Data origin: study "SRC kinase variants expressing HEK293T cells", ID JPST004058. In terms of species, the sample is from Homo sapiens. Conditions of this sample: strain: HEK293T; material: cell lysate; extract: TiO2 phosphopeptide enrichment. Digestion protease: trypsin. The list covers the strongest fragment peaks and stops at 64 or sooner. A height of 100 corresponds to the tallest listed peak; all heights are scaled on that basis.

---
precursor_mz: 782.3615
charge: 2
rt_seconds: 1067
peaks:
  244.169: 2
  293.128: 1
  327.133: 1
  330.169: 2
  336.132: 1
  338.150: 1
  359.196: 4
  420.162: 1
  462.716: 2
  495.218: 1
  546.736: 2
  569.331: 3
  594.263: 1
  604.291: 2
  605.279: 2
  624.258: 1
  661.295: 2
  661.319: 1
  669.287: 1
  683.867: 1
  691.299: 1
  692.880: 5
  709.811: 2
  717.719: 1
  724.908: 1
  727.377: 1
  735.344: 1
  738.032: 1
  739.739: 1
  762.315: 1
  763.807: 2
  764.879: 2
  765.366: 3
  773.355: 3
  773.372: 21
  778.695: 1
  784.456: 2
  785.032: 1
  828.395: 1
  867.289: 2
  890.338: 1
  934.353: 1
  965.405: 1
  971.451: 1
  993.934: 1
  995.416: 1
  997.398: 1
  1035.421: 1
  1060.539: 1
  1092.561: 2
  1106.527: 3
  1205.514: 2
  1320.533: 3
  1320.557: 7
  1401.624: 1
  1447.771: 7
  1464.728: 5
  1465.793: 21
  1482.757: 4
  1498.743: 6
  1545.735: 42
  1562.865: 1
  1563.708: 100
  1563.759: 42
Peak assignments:
y2 +PK	244.169
y3 +D	359.196
y5 +PL	569.331
y10^2+	661.295
b4	495.218
b5 +E	624.258
b6 +Y(+79.97)	867.289
b9 +KPL	1205.514
b10 +D	1320.557
b9-H2O^2+	594.263
a3	330.169
precursor-H2O^2+	773.355
precursor	1563.708
Sequences that fit: {"LEDHEY(+79.97)KPLDPK": 0.90}
Molecular formula: C67H103N16O25P; Monoisotopic mass: 1562.7018 Da; Explained intensity: 38%; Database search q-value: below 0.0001; Precursor neutral mass: 1562.708 Da